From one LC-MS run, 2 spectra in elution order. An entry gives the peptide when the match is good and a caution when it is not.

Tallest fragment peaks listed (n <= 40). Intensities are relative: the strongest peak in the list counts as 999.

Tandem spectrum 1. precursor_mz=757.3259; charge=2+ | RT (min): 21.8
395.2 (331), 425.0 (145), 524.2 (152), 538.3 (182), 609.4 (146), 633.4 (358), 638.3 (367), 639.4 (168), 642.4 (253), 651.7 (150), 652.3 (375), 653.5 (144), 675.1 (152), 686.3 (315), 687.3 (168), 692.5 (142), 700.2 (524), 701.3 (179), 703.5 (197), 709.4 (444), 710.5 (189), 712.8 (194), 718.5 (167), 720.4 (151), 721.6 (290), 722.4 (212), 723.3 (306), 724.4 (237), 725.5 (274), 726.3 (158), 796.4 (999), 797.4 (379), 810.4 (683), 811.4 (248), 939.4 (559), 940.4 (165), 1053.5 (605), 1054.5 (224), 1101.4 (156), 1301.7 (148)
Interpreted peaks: 395.2 is y3; 524.2 is y4; 638.3 is y5; 709.4 is y6; 796.4 is y7; 939.4 is y8; 1053.5 is y9; 642.4 is y11++; 700.2 is b6-H2O; 1101.4 is b10-H2O; 639.4 is y5 isotope; 701.3 is b6-H2O isotope; 710.5 is y6 isotope; 797.4 is y7 isotope; 940.4 is y8 isotope; 1054.5 is y9 isotope
Likeliest peptide: ETTENE[Methyl]SANEGYR
Match confidence: 0.65
Other candidates: ETTENESANE[Methyl]GYR - 0.20
The fragments leave the site open.
Protein: Photosystem II protein D1 (psbA, P83755) | Location: 226-238 | Species: Arabidopsis thaliana | Observed mass: 1512.637 Da

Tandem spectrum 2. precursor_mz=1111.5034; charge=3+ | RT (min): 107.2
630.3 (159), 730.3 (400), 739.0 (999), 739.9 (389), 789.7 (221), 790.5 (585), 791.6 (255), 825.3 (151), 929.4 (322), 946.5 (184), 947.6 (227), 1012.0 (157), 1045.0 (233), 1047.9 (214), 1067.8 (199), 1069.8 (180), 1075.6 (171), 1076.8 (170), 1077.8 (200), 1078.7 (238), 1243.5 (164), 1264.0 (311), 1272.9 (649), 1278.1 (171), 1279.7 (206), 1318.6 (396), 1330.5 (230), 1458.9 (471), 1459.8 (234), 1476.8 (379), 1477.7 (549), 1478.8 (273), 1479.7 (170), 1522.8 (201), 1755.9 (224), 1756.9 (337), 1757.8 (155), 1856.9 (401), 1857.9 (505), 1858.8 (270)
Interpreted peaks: 630.3 is y6; 790.5 is y7; 946.5 is y9; 1476.8 is y14; 739.0 is y14++; 789.7 is y15++; 825.3 is y16++; 1243.5 is y22++; 1755.9 is b16; 1856.9 is b17; 1477.7 is b28-H2O++; 791.6 is y7 isotope; 1857.9 is b17 isotope
Likeliest peptide: DATAAGVYVHYYEDEATPTGTC[Propionamide]GVC[Carbamidomethyl]VLGGER
Match confidence: 0.35
Observed mass: 3331.488 Da

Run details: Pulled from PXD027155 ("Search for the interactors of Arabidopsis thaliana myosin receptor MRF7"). The sample derives from Arabidopsis thaliana. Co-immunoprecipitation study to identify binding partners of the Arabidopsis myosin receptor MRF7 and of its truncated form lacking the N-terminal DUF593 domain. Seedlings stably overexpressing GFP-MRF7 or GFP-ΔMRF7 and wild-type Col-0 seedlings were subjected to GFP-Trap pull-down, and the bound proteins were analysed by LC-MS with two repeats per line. Sample details: strain: Col-0; material: whole seedlings; genotype: overexpression of GFP-MRF7; treatment: GFP-Trap pull-down; time: 2 weeks; medium: half-strength MS agar; extract: GFP-Trap co-immunoprecipitate, in-gel trypsin digest. The peptides come from proteins digested with trypsin. Which instrument and fragmentation? LTQ Orbitrap Velos and CID. Fragment masses are of low resolution, good to about 0.5 m/z.